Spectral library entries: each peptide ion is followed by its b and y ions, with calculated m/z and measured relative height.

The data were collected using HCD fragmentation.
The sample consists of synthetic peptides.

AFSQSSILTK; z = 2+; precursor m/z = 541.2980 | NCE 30
  147.113		7 <y1>
  219.113		40 <b2>
  248.160		15 <y2>
  306.145		8 <b3>
  361.245		13 <y3>
  388.729		3 <y7^2>
  432.245		3 <y8^2>
  474.329		4 <y4>
  505.779		10 <y9^2>
  561.361		13 <y5>
  648.393		61 <y6>
  776.451		23 <y7>
  863.483		100 <y8>
  1010.552		2 <y9>

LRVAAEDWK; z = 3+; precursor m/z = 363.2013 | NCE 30
  147.113		77 <y1>
  185.134		4 <b3^2>
  220.653		4 <b4^2>
  256.171		5 <b5^2>
  270.192		62 <b2>
  333.192		97 <y2>
  369.261		60 <b3>
  378.206		3 <b7^2>
  440.298		100 <b4>
  448.219		23 <y3>
  487.756		3 <y8^2>
  511.335		58 <b5>
  577.262		30 <y4>
  648.299		23 <y5>

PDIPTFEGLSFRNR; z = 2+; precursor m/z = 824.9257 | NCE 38
  175.119		14 <y1>
  213.087		100 <b2>
  289.162		6 <y2>
  326.171		12 <b3>
  423.224		2 <b4>
  425.238		12 <y7^2>
  445.263		1 <y3>
  489.759		1 <y8^2>
  563.294		5 <y9^2>
  592.331		2 <y4>
  613.817		4 <y10^2>
  662.344		70 <y11^2>
  679.363		4 <y5>
  718.886		66 <y12^2>
  776.399		4 <y13^2>
  792.448		1 <y6>
  849.469		11 <y7>
  970.488		1 <b9>
  978.512		4 <y8>
  1125.580		3 <y9>
  1226.628		5 <y10>
  1323.680		11 <y11>

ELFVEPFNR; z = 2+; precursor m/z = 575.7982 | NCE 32
  175.119		5 <y1>
  243.134		29 <b2>
  267.145		4 <y4^2>
  289.162		3 <y2>
  390.202		11 <b3>
  436.230		3 <y3>
  489.271		1 <b4>
  533.283		100 <y4>
  662.326		61 <y5>
  761.394		44 <y6>
  908.462		40 <y7>

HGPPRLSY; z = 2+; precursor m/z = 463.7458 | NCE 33
  182.081		26 <y1>
  195.088		66 <b2>
  269.113		4 <y2>
  273.151		4 <b5^2>
  366.706		5 <y6^2>
  373.209		4 <b7^2>
  538.298		3 <y4>
  635.351		13 <y5>
  732.404		75 <y6>
  789.425		100 <y7>

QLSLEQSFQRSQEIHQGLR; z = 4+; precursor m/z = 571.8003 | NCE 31
  175.119		18 <y1>
  242.150		16 <b2>
  288.203		4 <y2>
  305.675		37 <y5^2>
  329.182		4 <b3>
  345.224		18 <y3>
  362.217		29 <y6^2>
  451.244		4 <y11^3>
  473.283		47 <y4>
  500.267		8 <y12^3>
  529.278		31 <y13^3>
  571.964		47 <y14^3>
  604.639		2 <b15^3>
  609.317		100 <b10^2>
  610.342		45 <y5>
  612.334		12 <y10^2>
  614.978		59 <y15^3>
  647.326		6 <b16^3>
  652.673		18 <y16^3>
  676.363		29 <y11^2>
  681.684		55 <y17^3>
  719.378		4 <y18^3>
  723.426		10 <y6>
  749.897		29 <y12^2>
  786.399		4 <b7>
  793.413		80 <y13^2>
  852.469		6 <y7>
  857.443		45 <y14^2>
  921.964		45 <y15^2>
  978.506		4 <y16^2>

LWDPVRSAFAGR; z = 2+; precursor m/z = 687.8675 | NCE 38
  175.119		9 <y1>
  232.140		1 <y2>
  300.171		4 <b2>
  303.178		1 <y3>
  382.712		2 <y7^2>
  415.198		2 <b3>
  450.246		2 <y4>
  480.772		100 <y9^2>
  521.283		3 <y5>
  538.286		1 <y10^2>
  608.315		9 <y6>
  925.489		2 <b8>
  1072.557		1 <b9>
  1200.616		1 <b11>

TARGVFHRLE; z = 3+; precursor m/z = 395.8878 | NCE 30
  148.060		15 <y1>
  173.092		4 <b2>
  243.145		2 <b5^2>
  261.145		5 <y2>
  277.656		48 <y4^2>
  329.193		4 <b3>
  351.190		18 <y5^2>
  385.209		2 <b7^2>
  386.215		14 <b4>
  417.246		46 <y3>
  429.235		2 <y7^2>
  463.259		17 <b8^2>
  485.283		65 <b5>
  507.286		8 <y8^2>
  519.801		3 <b9^2>
  542.804		40 <y9^2>
  554.305		100 <y4>
  632.352		26 <b6>
  701.373		24 <y5>
  769.410		2 <b7>
  857.463		3 <y7>

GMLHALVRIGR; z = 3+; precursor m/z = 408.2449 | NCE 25
  175.119		1 <y1>
  189.069		12 <b2>
  302.153		1 <b3>
  345.224		1 <y3>
  357.243		7 <y6^2>
  392.761		47 <y7^2>
  439.212		3 <b4>
  461.291		100 <y8^2>
  517.833		91 <y9^2>

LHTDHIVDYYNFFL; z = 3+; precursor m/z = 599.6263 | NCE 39
  132.102		38 <y1>
  251.150		37 <b2>
  279.170		34 <y2>
  302.646		11 <b5^2>
  352.198		3 <b3>
  359.188		16 <b6^2>
  408.722		11 <b7^2>
  466.235		100 <b8^2>
  467.225		21 <b4>
  547.767		25 <b9^2>
  604.284		44 <b5>
  629.299		7 <b10^2>
  686.320		2 <b11^2>
  717.368		32 <b6>
  816.436		18 <b7>
  931.463		57 <b8>
  981.435		4 <y7>
  1094.526		40 <b9>
  1257.590		12 <b10>
  1371.633		10 <b11>

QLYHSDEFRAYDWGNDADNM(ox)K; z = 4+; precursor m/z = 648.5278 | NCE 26
  147.113		20 <y1>
  242.150		7 <b2>
  294.148		13 <y2>
  355.145		7 <y6^2>
  408.191		33 <y3>
  412.166		13 <y7^2>
  523.218		100 <y4>
  594.255		80 <y5>
  628.276		7 <b15^3>
  654.936		27 <y16^3>
  705.826		13 <b11^2>
  709.282		73 <y6>
  763.339		80 <b12^2>
  823.325		40 <y7>
  856.379		27 <b13^2>
  880.346		13 <y8>
  884.889		80 <b14^2>
  941.911		20 <b15^2>
  999.424		13 <b16^2>

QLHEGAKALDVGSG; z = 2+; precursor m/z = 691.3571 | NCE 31
  163.071		38 <y2>
  220.093		37 <y3>
  242.150		16 <b2>
  319.161		21 <y4>
  379.209		46 <b3>
  418.225		4 <b8^2>
  434.188		12 <y5>
  474.767		17 <b9^2>
  508.251		17 <b4>
  532.280		31 <b10^2>
  565.273		8 <b5>
  570.786		100 <y12^2>
  581.814		22 <b11^2>
  610.325		14 <b12^2>
  618.309		21 <y7>
  627.328		11 <y13^2>
  636.310		36 <b6>
  653.841		8 <b13^2>
  746.404		18 <y8>
  764.405		12 <b7>
  817.441		14 <y9>
  835.442		12 <b8>
  874.463		38 <y10>
  948.526		15 <b9>
  1003.505		27 <y11>
  1063.553		14 <b10>
  1140.564		36 <y12>